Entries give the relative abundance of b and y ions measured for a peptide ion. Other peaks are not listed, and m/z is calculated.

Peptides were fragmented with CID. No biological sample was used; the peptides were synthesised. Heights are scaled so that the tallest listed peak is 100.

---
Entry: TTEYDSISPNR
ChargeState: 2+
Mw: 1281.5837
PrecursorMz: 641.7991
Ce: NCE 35
mz_values: [473.247,386.215,788.390,951.453,610.235,1080.496,810.352,673.363,586.331,897.384,495.209,540.751,332.145,203.103,697.268,591.275,1108.479]
intensity_values: [100,39,26,26,24,23,22,19,13,13,7,6,5,4,4,2,1]
ann: ["y4","y3","y7","y8","b5","y9","b7","y6","y5","b8","b4","y9++","b3","b2","b6","y10++","b10"]

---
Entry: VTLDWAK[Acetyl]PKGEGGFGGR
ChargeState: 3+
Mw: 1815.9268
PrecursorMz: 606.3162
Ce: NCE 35
mz_values: [808.913,752.371,481.246,566.299,694.857,859.436,429.234,856.456,864.432,201.123,961.485,550.273,686.351,601.817,736.337,493.252,615.314,634.338,679.316]
intensity_values: [100,36,34,26,26,15,6,6,6,5,5,4,4,3,3,1,1,1,1]
ann: ["y15++","y14++","y10++","y11++","y13++","y16++","b4","b7","y9","b2","y10","y6","b6","y12++","y8","y5","b5","b11++","y7"]

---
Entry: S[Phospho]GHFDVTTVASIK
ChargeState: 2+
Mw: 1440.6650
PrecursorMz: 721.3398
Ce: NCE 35
mz_values: [1080.594,609.330,933.525,418.266,637.841,818.498,362.086,618.382,624.181,347.229,509.154,517.334,591.745,1095.451,548.229,1024.414,1182.483,260.197,512.710,409.753,463.176,824.297]
intensity_values: [100,44,37,26,22,21,19,15,15,12,10,8,6,6,3,3,3,2,2,1,1,1]
ann: ["y10","y11++","y9","y4","y12++","y8","b3","y6","b5","y3","b4","y5","b11++","b10","b10++","b9","b11","y2","b9++","y8++","b8++","b7"]

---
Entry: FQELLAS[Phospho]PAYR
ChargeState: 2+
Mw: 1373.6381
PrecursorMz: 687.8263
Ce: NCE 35
mz_values: [744.308,673.271,506.272,631.345,857.392,518.261,276.134,405.177,1099.518,970.476,702.382,338.182,614.292,429.199,409.219,869.380,1200.534,372.657,485.742,550.263,337.139,1227.577,1037.470]
intensity_values: [100,83,73,70,70,49,37,37,33,31,21,18,17,13,12,10,8,7,6,5,2,2,1]
ann: ["y6","y5","y4","b5","y7","b4","b2","b3","y9","y8","b6","y2","y10++","y7++","y3","b7","b10","y6++","y8++","y9++","y5++","y10","b9"]

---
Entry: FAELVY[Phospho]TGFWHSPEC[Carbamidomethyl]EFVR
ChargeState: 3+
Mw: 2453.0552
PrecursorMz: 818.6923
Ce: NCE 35
mz_values: [947.885,997.419,1053.961,1118.482,803.338,747.335,775.846,560.308,461.239,673.801,348.155,936.424,716.310,826.370,1023.456,1154.001,580.761,710.329,961.407,904.385,1090.945,1108.475,1140.479,1160.515,468.716,512.232,808.353,872.874,952.889,1017.411,1294.554]
intensity_values: [100,68,52,25,23,17,12,10,9,9,7,7,5,5,5,5,4,4,4,3,3,2,2,2,1,1,1,1,1,1,1]
ann: ["y14++","y15++","y16++","y17++","b6","y11++","y12++","b5","b4","y10++","b3","y7","b11++","y13++","y8","y18++","y9++","y5","b8","b7","b17++","b9","b18++","y9","y7++","y8++","b13++","b14++","b15++","b16++","b10"]